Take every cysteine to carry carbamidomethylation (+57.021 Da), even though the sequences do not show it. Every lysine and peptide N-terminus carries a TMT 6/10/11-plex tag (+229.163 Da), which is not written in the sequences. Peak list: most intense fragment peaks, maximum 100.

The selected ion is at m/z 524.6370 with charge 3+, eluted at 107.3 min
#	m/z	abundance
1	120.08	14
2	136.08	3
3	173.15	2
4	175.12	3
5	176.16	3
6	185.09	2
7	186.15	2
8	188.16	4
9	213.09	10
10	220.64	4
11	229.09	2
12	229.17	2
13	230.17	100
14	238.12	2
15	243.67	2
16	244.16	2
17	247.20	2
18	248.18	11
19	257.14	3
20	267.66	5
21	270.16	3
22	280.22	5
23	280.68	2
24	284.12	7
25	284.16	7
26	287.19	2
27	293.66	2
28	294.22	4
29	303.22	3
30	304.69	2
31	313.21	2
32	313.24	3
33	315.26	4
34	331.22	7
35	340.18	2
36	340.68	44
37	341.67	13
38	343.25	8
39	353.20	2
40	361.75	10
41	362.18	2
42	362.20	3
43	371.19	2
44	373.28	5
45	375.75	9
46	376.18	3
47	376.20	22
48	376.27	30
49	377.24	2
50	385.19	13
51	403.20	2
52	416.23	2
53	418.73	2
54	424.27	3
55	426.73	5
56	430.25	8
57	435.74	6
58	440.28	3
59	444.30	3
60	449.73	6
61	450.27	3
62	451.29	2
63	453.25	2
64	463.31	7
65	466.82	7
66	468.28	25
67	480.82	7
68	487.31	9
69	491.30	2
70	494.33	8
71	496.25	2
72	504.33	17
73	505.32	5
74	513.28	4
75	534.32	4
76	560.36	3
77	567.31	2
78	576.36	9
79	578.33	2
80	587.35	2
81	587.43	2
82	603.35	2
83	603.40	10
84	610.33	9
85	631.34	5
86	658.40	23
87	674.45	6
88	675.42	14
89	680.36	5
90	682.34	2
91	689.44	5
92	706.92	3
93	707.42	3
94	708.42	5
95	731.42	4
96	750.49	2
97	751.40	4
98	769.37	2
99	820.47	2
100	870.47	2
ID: THPDAFAVQK
Posterior probability: 0.99
PTMs: only the fixed ones
Formula: C66[13C]8H116N16[15N]2O19
Calculated monoisotopic mass: 1570.8873 Da
Mass error: +1.2 ppm
Explained intensity: 47%
Cleavages seen: 8 of 9
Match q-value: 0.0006
Protein: Uncharacterized protein KIAA1671 (KIAA1671, Q9BY89)
Protein positions: 901-910
Species: Homo sapiens
Precursor neutral mass: 1570.889 Da
Order not fixed by the main ion series: P3-D4
Ions assigned:
| m/z | ion |
|---|---|
| 120.08 | imm F |
| 230.17 | whole tag |
| 244.16 | y2-NH3 2+ |
| 284.12 | internal PDA |
| 303.22 | a1 |
| 331.22 | b1 |
| 340.68 | b4 2+ |
| 376.20 | b5 2+ |
| 376.27 | y1 |
| 440.28 | a2 |
| 449.73 | b6 2+ |
| 450.27 | b2-H2O |
| 468.28 | b2 |
| 487.31 | y2-NH3 |
| 504.33 | y2 |
| 603.40 | y3 |
| 674.45 | y4 |
| 680.36 | b4 |
| 751.40 | b5 |
Another precursor seems to contribute: KYPLPPPSGR (3+, m/z 523.99): y1 175.12, y4 416.23, y5 513.28, y6 610.33, b2 750.49, y8 820.47

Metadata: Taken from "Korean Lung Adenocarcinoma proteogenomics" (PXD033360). The analysed material came from Homo sapiens. Sample details: material: lung tissue; clinical group: never-smoker lung adenocarcinoma without EGFR or ALK alteration; extract: tryptic peptides, high-pH reversed-phase fraction, global proteome; fraction: 22. The enzyme used for digestion was trypsin. The instrument in this experiment was Q Exactive; ions were fragmented by HCD.